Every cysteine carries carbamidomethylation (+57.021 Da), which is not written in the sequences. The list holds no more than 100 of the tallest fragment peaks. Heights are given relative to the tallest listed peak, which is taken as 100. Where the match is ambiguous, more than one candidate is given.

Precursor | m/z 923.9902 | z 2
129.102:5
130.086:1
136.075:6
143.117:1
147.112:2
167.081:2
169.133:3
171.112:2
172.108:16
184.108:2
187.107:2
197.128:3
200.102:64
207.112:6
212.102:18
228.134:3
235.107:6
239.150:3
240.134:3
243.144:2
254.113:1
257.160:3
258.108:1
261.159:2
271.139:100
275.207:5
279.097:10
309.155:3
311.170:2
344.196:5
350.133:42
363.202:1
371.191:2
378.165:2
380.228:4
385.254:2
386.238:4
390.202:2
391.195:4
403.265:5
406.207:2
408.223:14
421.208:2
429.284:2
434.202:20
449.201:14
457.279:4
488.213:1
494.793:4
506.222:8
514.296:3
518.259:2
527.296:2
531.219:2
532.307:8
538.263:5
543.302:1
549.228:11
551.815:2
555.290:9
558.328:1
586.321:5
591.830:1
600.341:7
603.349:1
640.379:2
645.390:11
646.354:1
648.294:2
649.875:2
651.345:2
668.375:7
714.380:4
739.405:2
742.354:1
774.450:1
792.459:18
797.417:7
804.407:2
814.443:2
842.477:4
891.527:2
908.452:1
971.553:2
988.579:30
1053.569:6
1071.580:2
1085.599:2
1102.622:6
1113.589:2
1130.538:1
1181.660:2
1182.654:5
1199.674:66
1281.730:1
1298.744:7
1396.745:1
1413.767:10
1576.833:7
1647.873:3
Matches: {"[Carbamyl]-GVAYDVPNPVFLEQKK": "firm, 99%"}
Modifications: carbamylation on the N-terminus
Chemical formula: C85H131N21O25
Protein: Lanosterol 14-alpha demethylase (CYP51A1, Q16850)
Protein's organism: Homo sapiens
Neutral mass: 1845.966 Da
Fragment ions:
y1-H2O: 129.102
y1-NH3: 130.086
imm Y: 136.075
int. VA-CO: 143.117
y1: 147.112
int. VP-CO: 169.133
int. VA: 171.112
a2: 172.108
int. PN-CO: 184.108
int. VP: 197.128
b2: 200.102
int. AY-CO: 207.112
int. PN: 212.102
int. AY: 235.107
a3: 243.144
int. QK: 257.160
int. EQ: 258.108
int. FL: 261.159
b3: 271.139
y2: 275.207
int. YD: 279.097
int. PNP: 309.155
int. VPN: 311.170
int. PVF: 344.196
int. AYD: 350.133
int. LEQ: 371.191
int. YDV: 378.165
y3-H2O: 385.254
y3-NH3: 386.238
int. FLE: 390.202
y3: 403.265
a4: 406.207
int. VPNP: 408.223
b4: 434.202
int. VAYD: 449.201
int. PVFL: 457.279
y8(2+): 494.793
y4-H2O: 514.296
int. FLEQ: 518.259
b5-H2O: 531.219
y4: 532.307
y9-NH3(2+): 543.302
b5: 549.228
y9(2+): 551.815
int. PNPVF: 555.290
int. PVFLE: 586.321
y10-NH3(2+): 591.830
y10(2+): 600.341
y5: 645.390
b6: 648.294
y11(2+): 649.875
int. PNPVFL: 668.375
int. PVFLEQ: 714.380
y6-H2O: 774.450
y6: 792.459
y7: 891.527
y8-NH3: 971.553
y8: 988.579
y9-NH3: 1085.599
y9: 1102.622
y10-H2O: 1181.660
y10-NH3: 1182.654
y10: 1199.674
y11: 1298.744
y12-NH3: 1396.745
y12: 1413.767
y13: 1576.833
y14: 1647.873

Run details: Organism: Homo sapiens. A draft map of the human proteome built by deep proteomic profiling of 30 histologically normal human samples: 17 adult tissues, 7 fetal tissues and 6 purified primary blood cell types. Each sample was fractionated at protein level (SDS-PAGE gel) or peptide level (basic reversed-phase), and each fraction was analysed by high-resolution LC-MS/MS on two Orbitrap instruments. Conditions of this sample: clinical group: histologically normal; time: fetal; material: testis; extract: basic reversed-phase peptide fractionation; method: basic reversed-phase fractionation, LTQ Orbitrap Elite; fraction: 08. Proteolysis was carried out with trypsin. Fragmentation | HCD.